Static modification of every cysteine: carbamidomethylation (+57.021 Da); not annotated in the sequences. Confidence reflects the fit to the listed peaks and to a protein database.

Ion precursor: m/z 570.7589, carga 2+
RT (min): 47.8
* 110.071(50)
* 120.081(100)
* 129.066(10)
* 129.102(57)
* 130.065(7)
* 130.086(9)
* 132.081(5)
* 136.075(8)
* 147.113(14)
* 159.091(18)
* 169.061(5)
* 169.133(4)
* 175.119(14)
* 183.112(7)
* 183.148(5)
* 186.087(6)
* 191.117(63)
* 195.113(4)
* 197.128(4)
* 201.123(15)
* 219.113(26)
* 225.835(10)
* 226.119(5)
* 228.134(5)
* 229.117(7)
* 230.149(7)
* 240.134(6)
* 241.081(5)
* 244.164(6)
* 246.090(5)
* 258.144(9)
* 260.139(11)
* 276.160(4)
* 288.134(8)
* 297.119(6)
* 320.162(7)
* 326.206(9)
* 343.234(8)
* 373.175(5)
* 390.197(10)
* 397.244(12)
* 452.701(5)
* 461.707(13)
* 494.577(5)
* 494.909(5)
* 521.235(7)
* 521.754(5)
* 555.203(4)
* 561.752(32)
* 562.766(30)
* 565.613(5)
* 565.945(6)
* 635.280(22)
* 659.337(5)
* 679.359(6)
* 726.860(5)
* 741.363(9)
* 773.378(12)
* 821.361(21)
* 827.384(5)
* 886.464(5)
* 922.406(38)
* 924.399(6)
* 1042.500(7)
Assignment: AFTWNMNEK
Confidence in the match: confident
Modifications: none; Calculated mass: 1139.5070 Da; Share of listed intensity explained: 58%; Source protein: SWI/SNF-related matrix-associated actin-dependent regulator of chromatin subfamily B member 1 (SMARCB1, Q12824); Organism: Homo sapiens; Order taken from the database: A1-F2, N7-E8
Peak annotations: {"imm(F)": 120.081, "y1-H2O": 129.102, "y1-NH3": 130.086, "y1": 147.113, "imm(W)": 159.091, "a2": 191.117, "b2": 219.113, "int NM": 246.090, "y2-H2O": 258.144, "int TW-CO": 260.139, "int TW": 288.134, "b3": 320.162, "y3-NH3": 373.175, "y3": 390.197, "y7-H2O 2+": 452.701, "y7 2+": 461.707, "y4": 521.235, "p-H2O 2+": 561.752, "y5": 635.280, "y6": 821.361, "y7": 922.406}

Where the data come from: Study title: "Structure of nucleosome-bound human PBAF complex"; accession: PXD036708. Source organism: Homo sapiens. Recorded for this sample: strain: Expi293F; material: purified recombinant PBAF complex bound to acetylated nucleosome; treatment: DSS cross-linking with ADP-BeF3. Proteins were cut into peptides with trypsin. MS/MS on Q Exactive, fragmentation by HCD.